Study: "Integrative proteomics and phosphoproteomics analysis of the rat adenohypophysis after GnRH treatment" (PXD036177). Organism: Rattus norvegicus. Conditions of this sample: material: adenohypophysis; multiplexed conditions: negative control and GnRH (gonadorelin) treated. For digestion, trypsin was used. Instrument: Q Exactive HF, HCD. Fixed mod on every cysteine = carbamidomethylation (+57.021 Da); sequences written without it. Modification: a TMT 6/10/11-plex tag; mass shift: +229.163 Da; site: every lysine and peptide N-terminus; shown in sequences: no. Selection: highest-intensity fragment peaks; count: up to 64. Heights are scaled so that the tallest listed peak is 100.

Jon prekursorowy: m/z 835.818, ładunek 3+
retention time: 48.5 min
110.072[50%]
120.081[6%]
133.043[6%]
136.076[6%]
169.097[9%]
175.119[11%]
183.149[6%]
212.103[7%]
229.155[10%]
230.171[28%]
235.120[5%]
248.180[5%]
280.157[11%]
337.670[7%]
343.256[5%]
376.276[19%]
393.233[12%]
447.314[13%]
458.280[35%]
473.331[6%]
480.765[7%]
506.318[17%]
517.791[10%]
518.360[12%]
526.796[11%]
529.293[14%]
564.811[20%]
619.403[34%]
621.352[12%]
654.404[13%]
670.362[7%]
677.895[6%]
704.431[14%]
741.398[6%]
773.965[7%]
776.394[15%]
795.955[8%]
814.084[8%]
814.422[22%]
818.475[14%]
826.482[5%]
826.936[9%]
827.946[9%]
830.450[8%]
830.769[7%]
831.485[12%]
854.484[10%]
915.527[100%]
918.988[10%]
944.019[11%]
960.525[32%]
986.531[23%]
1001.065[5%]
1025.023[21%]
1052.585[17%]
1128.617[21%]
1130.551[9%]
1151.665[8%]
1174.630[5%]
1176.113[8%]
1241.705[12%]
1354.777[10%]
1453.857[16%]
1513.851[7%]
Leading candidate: YILPDEPAIIVHPNWAAK 99%
Matched intensity: 55%
Precursor neutral mass: 2504.432 Da
Identified fragments: 915.527 -> y6, 110.072 -> imm H, 619.403 -> b3, 960.525 -> b6, 230.171 -> cleaved tag, 1128.617 -> b8, 376.276 -> y1, 506.318 -> b2, 1052.585 -> y7, 1453.857 -> b11, 704.431 -> y4, 818.475 -> y5, 447.314 -> y2, 1241.705 -> b9, 393.233 -> b1, 831.485 -> b5, 526.796 -> y7^2, 944.019 -> y15^2, 1354.777 -> b10, 169.097 -> internal PA, 795.955 -> b12^2, 1151.665 -> y8, 212.103 -> internal PN, 136.076 -> imm Y, 235.120 -> internal HP